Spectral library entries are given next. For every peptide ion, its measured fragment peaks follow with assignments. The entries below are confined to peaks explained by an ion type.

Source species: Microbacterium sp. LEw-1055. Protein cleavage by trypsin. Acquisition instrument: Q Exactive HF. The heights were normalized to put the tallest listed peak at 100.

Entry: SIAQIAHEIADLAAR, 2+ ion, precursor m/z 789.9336
110.071	23	imm. H
173.129	100	a2
175.119	26	y1
200.103	55	int(AQ)
201.124	89	b2
209.103	6	int(AH)
246.157	4	y2
272.160	35	b3
313.188	12	int(IAQ)
317.194	4	y3
338.146	5	int(AHE)
372.224	5	a4
382.204	5	b4-18
400.220	36	b4
430.277	65	y4
513.305	4	b5
545.308	6	y5
566.334	6	b6-18
616.341	19	y6
729.427	26	y7
850.440	5	b8
858.463	40	y8
995.527	60	y9
1066.563	79	y10
1179.646	29	y11
1307.707	5	y12
1378.733	6	y13
Conf.: 99%

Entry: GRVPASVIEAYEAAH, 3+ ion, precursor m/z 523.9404
110.072	42	imm. H
136.076	100	imm. Y
156.077	86	y1
185.165	22	int(VI-28)
201.089	6	int(EA)
207.113	61	int(AY-28)
213.159	7	int(VI)
214.130	6	b2
215.139	42	int(IE-28)
227.114	21	y2
235.107	19	int(AY)
243.133	24	int(IE)
298.151	9	y3
364.150	7	int(EAY)
409.184	5	y4-18
550.309	20	b6-18
568.323	20	b6
590.257	6	y5
639.397	33	a7
667.388	36	b7
Conf.: 99%

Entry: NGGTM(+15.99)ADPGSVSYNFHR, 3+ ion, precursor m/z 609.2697
127.086	12	int(PG-28)
136.076	33	imm. Y
155.046	10	b2-17
155.081	14	int(PG)
158.093	13	y1-17
159.075	9	int(GT)
172.072	45	b2
175.119	74	y1
224.103	16	int(PGS-18)
242.113	18	int(PGS)
459.246	13	y3
573.284	31	y4
736.343	30	y5
823.389	100	y6
922.453	14	y7
1163.557	34	y10
Conf.: 99%

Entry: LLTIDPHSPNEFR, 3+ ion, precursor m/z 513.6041
110.072	59	imm. H
120.081	10	imm. F
158.093	8	y1-17
175.118	31	y1
187.144	75	int(LT-28)
197.128	6	int(LT-18)
199.181	88	a2
207.124	22	int(PH-28)
215.139	22	int(LT)
225.098	10	int(HS)
227.175	22	b2
235.119	100	int(PH)
310.213	5	b3-18
322.149	7	int(PHS)
322.188	23	y2
330.166	6	int(TID)
662.323	39	y5
749.360	58	y6
886.417	7	y7
983.462	34	y8
Conf.: 99%

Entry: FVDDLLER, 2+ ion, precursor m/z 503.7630
72.081	40	imm. V
86.097	69	imm. L/I
120.081	100	imm. F
175.119	16	y1
219.148	36	a2
530.330	10	y4
645.351	5	y5
760.381	11	y6
Conf.: 98%